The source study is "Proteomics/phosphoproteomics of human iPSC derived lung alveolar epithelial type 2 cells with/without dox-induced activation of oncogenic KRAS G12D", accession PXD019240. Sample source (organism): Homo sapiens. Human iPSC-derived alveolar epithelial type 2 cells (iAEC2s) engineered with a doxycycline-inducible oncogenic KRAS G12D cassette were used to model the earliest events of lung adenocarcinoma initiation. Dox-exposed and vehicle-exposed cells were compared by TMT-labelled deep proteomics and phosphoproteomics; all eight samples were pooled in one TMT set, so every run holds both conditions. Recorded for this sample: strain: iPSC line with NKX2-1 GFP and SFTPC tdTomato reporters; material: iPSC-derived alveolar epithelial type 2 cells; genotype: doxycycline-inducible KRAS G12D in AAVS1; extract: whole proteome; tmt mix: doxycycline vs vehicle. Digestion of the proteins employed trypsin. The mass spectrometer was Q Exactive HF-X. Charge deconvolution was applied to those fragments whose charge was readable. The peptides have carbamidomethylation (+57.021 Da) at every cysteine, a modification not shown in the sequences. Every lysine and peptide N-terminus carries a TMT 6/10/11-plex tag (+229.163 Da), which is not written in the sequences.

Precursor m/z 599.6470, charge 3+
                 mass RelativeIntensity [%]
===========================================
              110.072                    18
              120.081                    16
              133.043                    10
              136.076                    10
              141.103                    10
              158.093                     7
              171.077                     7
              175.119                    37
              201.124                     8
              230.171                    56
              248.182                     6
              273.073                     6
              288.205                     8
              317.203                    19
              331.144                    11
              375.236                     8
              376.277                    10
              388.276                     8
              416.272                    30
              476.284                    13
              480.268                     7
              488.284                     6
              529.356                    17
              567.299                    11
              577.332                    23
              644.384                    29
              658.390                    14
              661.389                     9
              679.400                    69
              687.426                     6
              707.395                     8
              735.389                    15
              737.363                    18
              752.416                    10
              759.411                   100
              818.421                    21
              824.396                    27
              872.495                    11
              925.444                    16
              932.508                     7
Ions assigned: 175.119 -> y1 +R; 288.205 -> y2 +L; 375.236 -> y3 +S; 476.284 -> y4 +T; 577.332 -> y5 +T; 737.363 -> y6 +C; 824.396 -> y7 +S; 925.444 -> y8 +T; 317.203 -> b1 +S; 416.272 -> b2 +V; 529.356 -> b3 +L; 644.384 -> b4 +D; 759.411 -> b5 +D; 872.495 -> b6 +L; 158.093 -> y1-NH3; 388.276 -> a2; 201.124 -> int(SL); 133.043 -> immonium C(cam); 230.171 -> tag ion
Top hit: SVLDDLTSCTTSLR
Confidence: 99%
Modifications: only the fixed ones | Chemical formula: C71[13C]4H130N19[15N]O28S | Theoretical neutral mass: 1795.9189 Da | Precursor error: +0.2 ppm | Share of listed intensity explained: 61% | Bonds covered: 13 of 13 | Source protein: DNA excision repair protein ERCC-6 (ERCC6, Q03468) | Species: Homo sapiens | Precursor neutral mass: 1795.919 Da